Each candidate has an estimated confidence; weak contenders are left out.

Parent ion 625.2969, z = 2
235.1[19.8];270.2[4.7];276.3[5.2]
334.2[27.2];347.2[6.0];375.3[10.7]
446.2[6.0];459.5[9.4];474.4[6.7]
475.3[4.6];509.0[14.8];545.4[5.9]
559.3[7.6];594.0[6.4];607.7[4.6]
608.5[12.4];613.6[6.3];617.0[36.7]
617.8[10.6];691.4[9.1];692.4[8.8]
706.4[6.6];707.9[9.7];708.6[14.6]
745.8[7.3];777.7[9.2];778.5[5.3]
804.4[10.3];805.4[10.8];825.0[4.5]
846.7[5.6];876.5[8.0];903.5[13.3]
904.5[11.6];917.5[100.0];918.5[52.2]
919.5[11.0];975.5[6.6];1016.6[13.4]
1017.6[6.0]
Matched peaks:
691.4	y6+
804.4	y7+
903.5	y8+
347.2	b2+
446.2	b3+
559.3	b4+
975.5	b8+
Possible peptides:
1) WC(cam)VISEAEQK (prob. 0.90)
Mods: carbamidomethylation on C2 | Chemical formula: C54H84N14O18S | Monoisotopic mass: 1248.5809 Da | Precursor error: -1.3 ppm | Matched intensity: 11% | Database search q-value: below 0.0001 | Measured neutral mass: 1248.579 Da | Order not fixed by the main ion series: W1-C2, S5-E8, Q9-K10

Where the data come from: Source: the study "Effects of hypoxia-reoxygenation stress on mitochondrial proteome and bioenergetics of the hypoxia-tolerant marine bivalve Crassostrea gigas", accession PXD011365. This sample is of Magallana gigas origin. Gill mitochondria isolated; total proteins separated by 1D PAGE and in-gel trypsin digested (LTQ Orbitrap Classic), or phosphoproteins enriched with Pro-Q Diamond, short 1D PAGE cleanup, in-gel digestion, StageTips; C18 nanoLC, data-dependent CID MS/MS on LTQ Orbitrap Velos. Conditions of this sample: material: gill mitochondria; extract: phosphoprotein-enriched mitochondrial proteins. Protein digestion was performed with trypsin. The fragment scans are low resolution (about ±0.5 m/z).